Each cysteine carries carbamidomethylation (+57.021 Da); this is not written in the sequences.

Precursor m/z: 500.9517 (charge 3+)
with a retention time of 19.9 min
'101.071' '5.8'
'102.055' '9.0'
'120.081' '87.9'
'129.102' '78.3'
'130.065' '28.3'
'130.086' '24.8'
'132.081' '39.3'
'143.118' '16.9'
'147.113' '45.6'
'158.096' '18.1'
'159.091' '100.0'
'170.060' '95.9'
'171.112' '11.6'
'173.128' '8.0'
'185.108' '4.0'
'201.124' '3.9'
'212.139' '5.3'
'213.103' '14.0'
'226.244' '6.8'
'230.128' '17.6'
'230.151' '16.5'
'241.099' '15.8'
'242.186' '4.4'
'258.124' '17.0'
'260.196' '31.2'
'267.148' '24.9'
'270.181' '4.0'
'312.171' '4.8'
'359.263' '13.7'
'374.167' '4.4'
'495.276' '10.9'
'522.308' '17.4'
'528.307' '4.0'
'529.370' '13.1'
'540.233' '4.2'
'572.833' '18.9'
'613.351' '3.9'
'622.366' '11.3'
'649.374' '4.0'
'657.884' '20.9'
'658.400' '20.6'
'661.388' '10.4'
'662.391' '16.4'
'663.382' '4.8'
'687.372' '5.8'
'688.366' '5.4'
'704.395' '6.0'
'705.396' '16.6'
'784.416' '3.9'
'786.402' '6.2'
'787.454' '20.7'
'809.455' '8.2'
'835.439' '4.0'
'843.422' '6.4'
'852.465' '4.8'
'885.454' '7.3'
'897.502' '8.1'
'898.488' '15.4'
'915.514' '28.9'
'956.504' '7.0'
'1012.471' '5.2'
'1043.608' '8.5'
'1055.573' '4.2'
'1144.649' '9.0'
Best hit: WAVTKQEEGIVLK, probability 99%
Mods: none
Molecular formula: C69H113N17O20
Calculated monoisotopic mass: 1499.8348 Da
Matched intensity: 55%
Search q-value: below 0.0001
Measured neutral mass: 1499.833 Da
Stretches of unproven order: G9-I10
Labelled peaks: imm(Q) (101.071); imm(E) (102.055); y1-H2O (129.102); y1-NH3 (130.086); int AV-CO (143.118); y1 (147.113); imm(W) (159.091); int AV (171.112); int VT-CO (173.128); int VT (201.124); int TK-H2O (212.139); a2 (230.128); int TK (230.151); y2-H2O (242.186); b2 (258.124); y2 (260.196); int GIV (270.181); y3 (359.263); p-NH3³⁺ (495.276); y9²⁺ (522.308); y5 (529.370); y10²⁺ (572.833); y11²⁺ (622.366); y12-NH3²⁺ (649.374); y12²⁺ (657.884); y7 (787.454); y8-H2O (897.502); y8-NH3 (898.488); y8 (915.514); b9-NH3 (1012.471); y9 (1043.608); y10 (1144.649)

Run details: The enzyme used for digestion was trypsin. The data come from Orbitrap Exploris 480.